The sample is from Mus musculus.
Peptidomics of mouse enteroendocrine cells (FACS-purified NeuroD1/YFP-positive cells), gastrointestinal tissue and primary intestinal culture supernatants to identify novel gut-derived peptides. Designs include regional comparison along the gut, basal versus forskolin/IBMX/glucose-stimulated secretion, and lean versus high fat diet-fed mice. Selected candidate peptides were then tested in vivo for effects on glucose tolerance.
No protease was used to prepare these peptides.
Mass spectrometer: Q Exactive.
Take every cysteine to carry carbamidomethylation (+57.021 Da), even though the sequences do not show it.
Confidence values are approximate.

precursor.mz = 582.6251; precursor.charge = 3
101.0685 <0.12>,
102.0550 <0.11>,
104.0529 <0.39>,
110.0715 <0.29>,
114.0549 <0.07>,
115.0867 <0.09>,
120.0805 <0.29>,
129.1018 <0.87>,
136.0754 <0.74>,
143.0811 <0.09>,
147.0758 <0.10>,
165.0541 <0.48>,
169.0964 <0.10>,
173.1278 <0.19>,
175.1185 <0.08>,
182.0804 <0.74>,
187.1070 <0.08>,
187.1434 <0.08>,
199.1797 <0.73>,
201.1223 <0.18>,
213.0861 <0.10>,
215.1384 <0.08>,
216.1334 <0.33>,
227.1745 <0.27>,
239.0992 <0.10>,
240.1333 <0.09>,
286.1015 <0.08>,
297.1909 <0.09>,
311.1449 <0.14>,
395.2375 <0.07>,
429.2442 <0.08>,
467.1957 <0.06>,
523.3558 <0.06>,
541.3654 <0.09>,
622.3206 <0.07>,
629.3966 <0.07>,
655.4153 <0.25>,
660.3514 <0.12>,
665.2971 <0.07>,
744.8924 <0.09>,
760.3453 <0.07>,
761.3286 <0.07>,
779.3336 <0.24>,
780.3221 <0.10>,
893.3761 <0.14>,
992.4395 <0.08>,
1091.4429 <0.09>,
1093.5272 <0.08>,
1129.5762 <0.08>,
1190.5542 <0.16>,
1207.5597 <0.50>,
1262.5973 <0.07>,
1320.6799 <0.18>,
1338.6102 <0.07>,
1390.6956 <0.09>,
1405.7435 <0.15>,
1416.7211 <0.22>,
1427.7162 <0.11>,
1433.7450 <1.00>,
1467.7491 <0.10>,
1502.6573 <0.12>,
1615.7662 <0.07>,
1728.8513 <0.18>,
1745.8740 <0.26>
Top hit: LLSKVNPSQTHNNMY
Certainty: very likely, 90%
Next best: -
Mods: none
Molecular formula: C75H120N22O24S
Precursor mass error: -1.8 ppm
Share of listed intensity explained: 51%
Bonds covered: 6 of 14
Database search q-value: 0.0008
Protein match: Protein transport protein Sec23A (Sec23a, Q01405)
Protein positions: 718-732
Species: Mus musculus
Observed mass: 1744.853 Da
Order taken from the database: S3-V5, P7-N12
Fragment assignments: imm. M at 104.0529, imm. H at 110.0715, imm. Y at 136.0754, internal LS-CO at 173.1278, y1 at 182.0804, a2 at 199.1797, internal LS at 201.1223, internal SK at 216.1334, b2 at 227.1745, internal SKVN at 429.2442, internal THNN at 467.1957, b5-H2O at 523.3558, b5 at 541.3654, b6 at 655.4153, b12(2+) at 660.3514, internal PSQTHN at 665.2971, y13(2+) at 760.3453, y9 at 1091.4429, a13 at 1405.7435, b13-NH3 at 1416.7211, b13 at 1433.7450, y13-NH3 at 1502.6573, y14-NH3 at 1615.7662